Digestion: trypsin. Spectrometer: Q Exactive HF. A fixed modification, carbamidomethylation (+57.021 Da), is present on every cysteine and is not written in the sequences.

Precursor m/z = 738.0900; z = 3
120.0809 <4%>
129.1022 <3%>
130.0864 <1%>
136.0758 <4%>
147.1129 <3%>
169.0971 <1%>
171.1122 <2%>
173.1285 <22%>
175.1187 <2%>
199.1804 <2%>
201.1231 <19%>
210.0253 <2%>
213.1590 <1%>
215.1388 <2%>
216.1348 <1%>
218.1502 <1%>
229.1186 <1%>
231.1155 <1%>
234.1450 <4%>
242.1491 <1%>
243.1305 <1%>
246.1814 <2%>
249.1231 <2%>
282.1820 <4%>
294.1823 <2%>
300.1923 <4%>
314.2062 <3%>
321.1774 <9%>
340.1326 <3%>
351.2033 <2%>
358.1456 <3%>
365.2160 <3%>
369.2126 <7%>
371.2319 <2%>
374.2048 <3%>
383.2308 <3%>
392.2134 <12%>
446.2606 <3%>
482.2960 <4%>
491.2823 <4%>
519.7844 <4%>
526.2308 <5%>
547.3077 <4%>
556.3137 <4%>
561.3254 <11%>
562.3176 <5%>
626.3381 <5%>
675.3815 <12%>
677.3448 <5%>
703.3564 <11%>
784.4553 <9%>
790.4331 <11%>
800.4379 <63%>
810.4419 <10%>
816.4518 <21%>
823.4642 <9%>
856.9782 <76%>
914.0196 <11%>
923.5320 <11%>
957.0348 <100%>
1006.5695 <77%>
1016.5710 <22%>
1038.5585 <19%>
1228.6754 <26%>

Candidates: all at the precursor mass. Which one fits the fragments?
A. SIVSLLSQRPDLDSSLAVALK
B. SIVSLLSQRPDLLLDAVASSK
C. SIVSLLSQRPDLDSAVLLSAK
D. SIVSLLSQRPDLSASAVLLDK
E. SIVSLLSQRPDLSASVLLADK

The answer is B, SIVSLLSQRPDLLLDAVASSK. Matched b and y ion counts: 8 for A, 15 for B, 9 for C, 8 for D and 9 for E.

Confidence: confident, 99%
Fragment assignments: 147.1129 -> y1 +K; 234.1450 -> y2 +S; 321.1774 -> y3 +S; 392.2134 -> y4 +A; 491.2823 -> y5 +V; 562.3176 -> y6 +A; 677.3448 -> y7 +D; 790.4331 -> y8 +L; 1228.6754 -> y12; 800.4379 -> y15(2+) +SQR; 856.9782 -> y16(2+) +L; 957.0348 -> y18(2+) +SL; 1006.5695 -> y19(2+) +V; 201.1231 -> b2 +SI; 300.1923 -> b3 +V; 129.1022 -> y1-H2O; 130.0864 -> y1-NH3; 216.1348 -> y2-H2O; 374.2048 -> y4-H2O; 282.1820 -> b3-H2O; 369.2126 -> b4-H2O; 482.2960 -> b5-H2O; 173.1285 -> a2; 171.1122 -> internal-AV; 213.1590 -> internal-IV; 229.1186 -> internal-DL; 242.1491 -> internal-AVA; 314.2062 -> internal-SLL